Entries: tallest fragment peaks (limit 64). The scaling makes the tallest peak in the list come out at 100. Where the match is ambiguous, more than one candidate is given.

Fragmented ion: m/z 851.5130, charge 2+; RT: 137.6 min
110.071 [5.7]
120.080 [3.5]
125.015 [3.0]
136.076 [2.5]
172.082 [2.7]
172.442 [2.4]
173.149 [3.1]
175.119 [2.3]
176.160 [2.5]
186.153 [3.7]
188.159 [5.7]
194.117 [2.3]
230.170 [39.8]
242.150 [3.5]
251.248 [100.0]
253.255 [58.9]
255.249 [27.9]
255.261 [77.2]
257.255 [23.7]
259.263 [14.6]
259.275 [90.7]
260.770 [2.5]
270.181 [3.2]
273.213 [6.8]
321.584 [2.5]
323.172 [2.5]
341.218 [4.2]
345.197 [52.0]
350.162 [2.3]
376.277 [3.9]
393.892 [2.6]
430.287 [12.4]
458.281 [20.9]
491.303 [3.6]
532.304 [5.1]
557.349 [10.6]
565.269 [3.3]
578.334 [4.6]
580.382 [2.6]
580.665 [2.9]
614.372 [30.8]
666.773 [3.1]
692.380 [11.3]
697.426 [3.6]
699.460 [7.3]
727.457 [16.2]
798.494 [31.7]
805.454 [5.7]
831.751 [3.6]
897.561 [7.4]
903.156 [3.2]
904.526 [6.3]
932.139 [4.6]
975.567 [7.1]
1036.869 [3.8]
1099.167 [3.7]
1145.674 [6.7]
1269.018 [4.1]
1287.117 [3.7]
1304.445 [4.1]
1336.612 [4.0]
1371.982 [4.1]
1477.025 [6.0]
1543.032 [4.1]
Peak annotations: y2 = 491.303 | y3 = 578.334 | y4 = 692.380 | y6 = 904.526 | y7 = 975.567 | y9 = 1145.674 | b1 = 345.197 | b2 = 458.281 | b3 = 557.349 | b4 = 614.372 | b5 = 727.457 | b6 = 798.494 | b7 = 897.561 | a2 = 430.287 | a5 = 699.460 | internal-GIA = 242.150 | internal-IVG = 270.181 | internal-VGIA = 341.218 | whole tag = 230.170
Peptide candidates: {"[+229.1629]-DIVGIAVINSK[+229.1629]D": "confident, 99%"}
PTMs: a TMT 6/10/11-plex tag on the N-terminus and a TMT 6/10/11-plex tag on K11
Chemical formula: C70[13C]8H134N16[15N]2O23
Precursor error: +2.1 ppm
Explained intensity: 34%
Bonds covered: 10 of 11
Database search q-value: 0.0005
Order not shown by the fragments: K11-D12

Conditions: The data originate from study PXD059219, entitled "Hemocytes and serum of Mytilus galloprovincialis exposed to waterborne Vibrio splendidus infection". Species sampled: Mytilus galloprovincialis. Recorded for this sample: run type: fraction series; material: hemocytes; tmt mix: 5 control and 5 Vibrio splendidus infected pools; fraction: high pH fraction 6. Peptides were produced with trypsin as the protease. Spectra from LTQ Orbitrap Elite.